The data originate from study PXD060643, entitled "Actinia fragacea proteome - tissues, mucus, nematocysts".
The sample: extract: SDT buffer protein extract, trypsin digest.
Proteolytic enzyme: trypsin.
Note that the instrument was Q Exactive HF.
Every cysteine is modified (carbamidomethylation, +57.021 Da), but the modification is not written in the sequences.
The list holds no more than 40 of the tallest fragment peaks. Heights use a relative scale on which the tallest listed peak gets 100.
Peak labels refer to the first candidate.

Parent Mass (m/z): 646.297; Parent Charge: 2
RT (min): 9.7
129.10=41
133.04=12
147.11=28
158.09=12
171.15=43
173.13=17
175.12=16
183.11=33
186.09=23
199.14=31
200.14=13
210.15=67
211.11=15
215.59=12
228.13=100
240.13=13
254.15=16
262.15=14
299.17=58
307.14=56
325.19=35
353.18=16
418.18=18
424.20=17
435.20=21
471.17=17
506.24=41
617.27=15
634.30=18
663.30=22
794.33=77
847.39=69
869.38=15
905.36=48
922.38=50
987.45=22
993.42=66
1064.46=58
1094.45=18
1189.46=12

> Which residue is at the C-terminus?
K, lysine.

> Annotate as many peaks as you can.
m/z 147.11: y1 +K
m/z 307.14: y2 +C
m/z 435.20: y3 +Q
m/z 506.24: y4 +A
m/z 634.30: y5 +Q
m/z 794.33: y6 +C
m/z 922.38: y7 +Q
m/z 993.42: y8 +A
m/z 1064.46: y9 +A
m/z 228.13: b2 +LN
m/z 299.17: b3 +A
m/z 129.10: y1-H2O
m/z 418.18: y3-NH3
m/z 617.27: y5-NH3
m/z 905.36: y7-NH3
m/z 211.11: b2-NH3
m/z 353.18: b4-NH3
m/z 200.14: a2
m/z 158.09: NA-CO internal
m/z 186.09: NA internal
m/z 133.04: C(cam) immonium

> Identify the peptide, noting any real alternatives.
LNAAQCQAQCK (99%)

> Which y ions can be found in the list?
y1, y2, y3, y4, y5, y6, y7, y8 and y9.

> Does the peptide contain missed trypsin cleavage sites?
Zero.